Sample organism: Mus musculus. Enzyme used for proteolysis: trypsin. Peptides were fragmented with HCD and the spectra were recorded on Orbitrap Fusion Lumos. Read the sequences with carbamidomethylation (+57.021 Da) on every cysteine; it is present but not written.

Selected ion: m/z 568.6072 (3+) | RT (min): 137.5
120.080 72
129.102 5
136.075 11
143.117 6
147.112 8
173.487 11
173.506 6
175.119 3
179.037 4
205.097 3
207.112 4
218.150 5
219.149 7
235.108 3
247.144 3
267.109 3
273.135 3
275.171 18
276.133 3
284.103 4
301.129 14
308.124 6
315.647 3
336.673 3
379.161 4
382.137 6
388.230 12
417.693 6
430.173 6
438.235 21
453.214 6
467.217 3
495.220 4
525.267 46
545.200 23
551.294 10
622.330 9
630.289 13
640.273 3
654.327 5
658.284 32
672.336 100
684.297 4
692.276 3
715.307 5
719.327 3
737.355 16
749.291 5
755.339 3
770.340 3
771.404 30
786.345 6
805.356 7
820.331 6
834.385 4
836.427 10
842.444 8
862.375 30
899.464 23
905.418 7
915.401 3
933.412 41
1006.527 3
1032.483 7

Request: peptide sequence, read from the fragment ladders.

At charge 3+, a precursor m/z of 568.6072 gives a neutral mass of 1702.800 Da.

y series read C-terminus first; origin at water plus a proton (19.018):
y1 147.112: +128.094 = K
y2 218.150: +71.038 = A
y3 275.171: +57.021 = G
y4 438.235: +163.064 = Y
y5 525.267: +87.032 = S
y6 672.336: +147.069 = F
y7 771.404: +99.068 = V
y8 842.444: +71.040 = A
y9 899.464: +57.020 = G
Remaining mass between the last y ion and MH+: 804.34 = a gap, not read here

b series, N-terminal residue first, counted from a proton (1.007):
b2 301.129: +300.122 = maybe H + Y, or N + W; order not shown
b3 430.173: +129.044 = E
b4 545.200: +115.027 = D
b5 658.284: +113.084 = L/I
b6 805.356: +147.072 = F
b7 862.375: +57.019 = G
b8 933.412: +71.037 = A
b9 1032.483: +99.071 = V

From these steps alone: [gap 300.122]EDLFGAVFSYGAK. L is written for L/I.

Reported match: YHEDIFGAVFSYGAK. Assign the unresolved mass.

300.122 Da is YH, whose residues add up to 300.122.
Peptide mass: 1702.799 Da (calculated).

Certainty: 99%
Labelled peaks: 120.080 = immonium F, 129.102 = y1-H2O, 136.075 = immonium Y, 147.112 = y1, 205.097 = FG internal, 207.112 = FS-CO internal, 218.150 = y2, 219.149 = VF-CO internal, 235.108 = FS internal, 247.144 = VF internal, 267.109 = HE internal, 273.135 = a2, 275.171 = y3, 276.133 = FGA internal, 301.129 = b2, 308.124 = SYG internal, 336.673 = y6++, 379.161 = SYGA internal, 382.137 = HED internal, 430.173 = b3, 438.235 = y4, 495.220 = HEDI internal, 525.267 = y5, 545.200 = b4, 630.289 = a5, 640.273 = b5-H2O, 654.327 = y6-H2O, 658.284 = b5, 672.336 = y6, 771.404 = y7, 805.356 = b6, 834.385 = a7, 842.444 = y8, 862.375 = b7, 899.464 = y9, 905.418 = a8, 915.401 = b8-H2O, 933.412 = b8, 1032.483 = b9
Another precursor seems to contribute: FTSSFQGIVDAYGVGR (3+), giving 175.119 = y1, 388.230 = y4, 551.294 = y5, 622.330 = y6, 737.355 = y7, 755.339 = b7, 836.427 = y8, 1006.527 = y10